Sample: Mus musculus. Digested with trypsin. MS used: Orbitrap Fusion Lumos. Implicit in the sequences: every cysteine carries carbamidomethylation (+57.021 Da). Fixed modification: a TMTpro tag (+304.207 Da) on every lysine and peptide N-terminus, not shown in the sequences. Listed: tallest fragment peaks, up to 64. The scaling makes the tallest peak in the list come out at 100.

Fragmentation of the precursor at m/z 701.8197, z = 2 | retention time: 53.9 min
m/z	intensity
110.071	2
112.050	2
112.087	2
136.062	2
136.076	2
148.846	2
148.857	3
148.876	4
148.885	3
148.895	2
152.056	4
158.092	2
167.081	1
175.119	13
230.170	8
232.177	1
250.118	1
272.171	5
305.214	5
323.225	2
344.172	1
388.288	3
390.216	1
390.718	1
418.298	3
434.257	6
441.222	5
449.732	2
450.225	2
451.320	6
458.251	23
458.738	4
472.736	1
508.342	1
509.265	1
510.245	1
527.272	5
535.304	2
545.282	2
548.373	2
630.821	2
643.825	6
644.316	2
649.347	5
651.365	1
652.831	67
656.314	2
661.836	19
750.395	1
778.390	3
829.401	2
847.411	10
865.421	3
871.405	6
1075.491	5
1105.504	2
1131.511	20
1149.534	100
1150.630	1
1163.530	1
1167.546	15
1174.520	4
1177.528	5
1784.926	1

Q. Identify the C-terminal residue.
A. Arginine, written R.

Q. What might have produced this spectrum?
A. ETNES[+79.9663]PWR
Match confidence: 99%

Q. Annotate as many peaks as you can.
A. 175.119 y1, 458.251 y3, 434.257 b1, 535.304 b2, 649.347 b3, 778.390 b4, 158.092 y1-NH3, 344.172 y2-NH3, 441.222 y3-NH3, 527.272 y4-H3PO4, 656.314 y5-H3PO4, 871.405 y7-H3PO4, 847.411 b5-H3PO4, 750.395 a4, 652.831 precursor-H3PO4++, 112.087 R-NH3 immonium, 305.214 cleaved tag

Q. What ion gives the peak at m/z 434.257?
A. The peak at m/z 434.257 is assigned to b1, which represents the first residue (E), charge 1+.

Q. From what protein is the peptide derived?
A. Glucocorticoid receptor (Nr3c1, P06537), residues 225 to 232.